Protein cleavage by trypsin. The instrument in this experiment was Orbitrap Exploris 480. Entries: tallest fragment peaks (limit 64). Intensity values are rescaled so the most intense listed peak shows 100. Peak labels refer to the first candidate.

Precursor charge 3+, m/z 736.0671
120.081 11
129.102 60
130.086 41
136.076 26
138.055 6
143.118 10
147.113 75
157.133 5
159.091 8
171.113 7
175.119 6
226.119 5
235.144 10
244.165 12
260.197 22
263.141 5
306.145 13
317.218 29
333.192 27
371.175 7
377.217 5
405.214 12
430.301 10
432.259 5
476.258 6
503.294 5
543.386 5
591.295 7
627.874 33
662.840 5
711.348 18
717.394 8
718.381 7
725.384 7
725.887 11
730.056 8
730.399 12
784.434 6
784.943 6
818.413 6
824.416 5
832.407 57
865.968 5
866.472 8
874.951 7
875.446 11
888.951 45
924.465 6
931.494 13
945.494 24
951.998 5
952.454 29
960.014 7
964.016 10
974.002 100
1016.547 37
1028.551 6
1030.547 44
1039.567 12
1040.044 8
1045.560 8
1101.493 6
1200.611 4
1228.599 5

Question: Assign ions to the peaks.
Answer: y1 147.113, y2 260.197, y3 317.218, y4 430.301, y5 543.386, y11^2 627.874, y14^2 784.434, y15^2 865.968, b2 263.141, b4 476.258, b8 952.454, b12^2 711.348, b14^2 832.407, b15^2 888.951, b16^2 945.494, b17^2 974.002, b18^2 1030.547, y1-H2O 129.102, y1-NH3 130.086, y17-NH3^2 964.016, y18-NH3^2 1045.560, a2 235.144, prec-H2O^3 730.056, prec-NH3^3 730.399, int LG-CO 143.118, int LG 171.113, immonium Y 136.076, y15^2+i 866.472

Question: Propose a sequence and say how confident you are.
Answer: VYGRYPSEPTRDIEILGLK
Estimated probability: 0.99
Runners-up: none in contention

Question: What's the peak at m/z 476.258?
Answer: Identity of m/z 476.258: b4 - the first 4 residues (VYGR), charge 1+.